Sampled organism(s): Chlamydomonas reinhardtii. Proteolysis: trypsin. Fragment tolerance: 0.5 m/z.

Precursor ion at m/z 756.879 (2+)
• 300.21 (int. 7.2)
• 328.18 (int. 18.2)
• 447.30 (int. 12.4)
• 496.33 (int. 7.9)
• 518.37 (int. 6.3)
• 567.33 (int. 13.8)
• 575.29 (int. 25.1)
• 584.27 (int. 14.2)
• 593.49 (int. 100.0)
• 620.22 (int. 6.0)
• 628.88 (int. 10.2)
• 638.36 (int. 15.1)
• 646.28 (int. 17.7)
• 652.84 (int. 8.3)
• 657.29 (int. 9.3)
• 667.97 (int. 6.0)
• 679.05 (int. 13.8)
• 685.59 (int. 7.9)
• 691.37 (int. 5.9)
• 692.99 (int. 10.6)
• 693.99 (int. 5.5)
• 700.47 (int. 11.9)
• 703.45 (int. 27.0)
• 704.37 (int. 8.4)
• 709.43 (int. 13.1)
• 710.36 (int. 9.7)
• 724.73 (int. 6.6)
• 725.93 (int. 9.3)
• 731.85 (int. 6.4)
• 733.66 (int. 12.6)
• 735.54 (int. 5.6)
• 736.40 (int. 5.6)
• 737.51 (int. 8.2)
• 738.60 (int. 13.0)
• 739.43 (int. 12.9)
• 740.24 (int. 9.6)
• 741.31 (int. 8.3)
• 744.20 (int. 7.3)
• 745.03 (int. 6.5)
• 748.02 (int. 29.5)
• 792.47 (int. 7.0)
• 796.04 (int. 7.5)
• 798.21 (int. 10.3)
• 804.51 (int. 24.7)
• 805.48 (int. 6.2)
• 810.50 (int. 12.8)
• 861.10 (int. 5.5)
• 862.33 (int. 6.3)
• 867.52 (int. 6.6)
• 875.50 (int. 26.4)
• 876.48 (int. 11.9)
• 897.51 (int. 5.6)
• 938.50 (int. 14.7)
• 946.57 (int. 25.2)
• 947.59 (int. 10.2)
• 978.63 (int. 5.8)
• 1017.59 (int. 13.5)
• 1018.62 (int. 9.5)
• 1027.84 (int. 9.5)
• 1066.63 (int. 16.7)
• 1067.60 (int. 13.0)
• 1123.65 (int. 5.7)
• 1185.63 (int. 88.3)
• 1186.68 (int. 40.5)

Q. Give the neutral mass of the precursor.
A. A neutral mass of 1511.743 Da follows from (m/z − 1.00728) × 2.

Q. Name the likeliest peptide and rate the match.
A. GAAGAPAAAATGAGAGSQR
Match confidence: secure, 99%

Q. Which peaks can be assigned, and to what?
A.
  300.21 a5
  328.18 b5
  447.30 y4
  496.33 b7
  518.37 y5
  567.33 b8
  575.29 y6
  593.49 y14²⁺
  628.88 y15²⁺
  638.36 b9
  646.28 y7
  691.37 b10-H2O
  692.99 y17²⁺
  703.45 y8
  704.37 y8 iso1
  709.43 b10
  748.02 parent-H2O²⁺
  792.47 b11-H2O
  804.51 y9
  805.48 y9 iso1
  810.50 b11
  867.52 b12
  875.50 y10
  876.48 y10 iso1
  938.50 b13
  946.57 y11
  947.59 y11 iso1
  1017.59 y12
  1018.62 y12 iso1
  1066.63 b15
  1067.60 b15 iso1
  1123.65 b16
  1185.63 y14
  1186.68 y14 iso1